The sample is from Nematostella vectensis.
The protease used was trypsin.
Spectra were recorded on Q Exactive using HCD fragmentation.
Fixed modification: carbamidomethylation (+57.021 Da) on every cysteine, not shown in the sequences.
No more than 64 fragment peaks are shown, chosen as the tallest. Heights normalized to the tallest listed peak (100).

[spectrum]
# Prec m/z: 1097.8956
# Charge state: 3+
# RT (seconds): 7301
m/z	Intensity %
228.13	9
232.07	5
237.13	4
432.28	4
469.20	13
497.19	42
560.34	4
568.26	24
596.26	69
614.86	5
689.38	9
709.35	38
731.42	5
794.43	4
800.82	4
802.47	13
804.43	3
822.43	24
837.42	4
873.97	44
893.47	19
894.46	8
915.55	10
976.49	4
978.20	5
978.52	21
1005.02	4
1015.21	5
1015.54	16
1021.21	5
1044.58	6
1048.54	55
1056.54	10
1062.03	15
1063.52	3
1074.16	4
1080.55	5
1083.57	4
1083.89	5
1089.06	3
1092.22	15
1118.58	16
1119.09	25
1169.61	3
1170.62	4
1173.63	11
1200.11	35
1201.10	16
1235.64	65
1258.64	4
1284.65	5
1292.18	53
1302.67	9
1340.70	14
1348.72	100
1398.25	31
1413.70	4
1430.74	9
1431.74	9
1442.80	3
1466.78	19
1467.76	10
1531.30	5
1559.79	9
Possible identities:
1) ACQHVILAYLNFDKCTELRVESVWALR 0.99
PTMs: only the fixed ones
Molecular formula: C147H231N41O41S2
Calculated monoisotopic mass: 3290.6693 Da
Bond coverage: 15 of 26
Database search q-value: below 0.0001
Source protein: Vitellogenin (NEMVEDRAFT_v1g205229, A7S177)
Residues: 577-603
Taxon: Nematostella vectensis
Order not shown by the fragments: A1-C2, C15-E17, L18-E21, S22-R27
Fragment matches: internal LN 228.13 | b2 232.07 | internal HV 237.13 | a4 469.20 | b4 497.19 | b5 596.26 | y10(2+) 614.86 | b6 709.35 | y6 731.42 | a7 794.43 | b7-H2O 804.43 | b7 822.43 | b14(2+) 837.42 | y14(2+) 873.97 | b8 893.47 | y24(3+) 978.20 | y16(2+) 1005.02 | b9 1056.54 | y17(2+) 1062.03 | prec-NH3(3+) 1092.22 | y18(2+) 1118.58 | y18(2+) 13C 1119.09 | b10 1169.61 | b10 13C 1170.62 | y19(2+) 1200.11 | y20(2+) 1235.64 | y21(2+) 1292.18 | y22(2+) 1348.72 | y23(2+) 1398.25 | b12-NH3 1413.70 | b12 1430.74 | b12 13C 1431.74 | y24(2+) 1466.78